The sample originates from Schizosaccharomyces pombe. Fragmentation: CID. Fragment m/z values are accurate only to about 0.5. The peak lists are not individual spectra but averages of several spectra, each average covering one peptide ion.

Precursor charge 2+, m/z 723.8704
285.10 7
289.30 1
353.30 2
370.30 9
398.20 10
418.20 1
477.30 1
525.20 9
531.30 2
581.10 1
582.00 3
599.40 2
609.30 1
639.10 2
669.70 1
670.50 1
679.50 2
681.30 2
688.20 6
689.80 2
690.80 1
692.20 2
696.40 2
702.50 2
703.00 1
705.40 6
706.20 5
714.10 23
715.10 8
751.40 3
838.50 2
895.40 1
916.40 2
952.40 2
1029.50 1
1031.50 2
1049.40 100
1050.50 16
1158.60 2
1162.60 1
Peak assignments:
y3	418.20
y4	531.30
y6	751.40
y9	952.40
y10	1049.40
y10 2+	525.20
y11 2+	582.00
y12 2+	639.10
b3	285.10
b4	398.20
b7	609.30
b8	696.40
b10	916.40
b11	1029.50
b12	1158.60
y10-H2O	1031.50
a4	370.30
y10 13C	1050.50
Ranked matches:
  GLNIPGGSGYLENR	confident, 99%
Modified residues: none | Molecular formula: C62H99N19O21 | Backbone bonds with an ion: 9 of 13 | Organism: Schizosaccharomyces pombe | Order not fixed by the main ion series: G1-L2, G9-Y10, N13-R14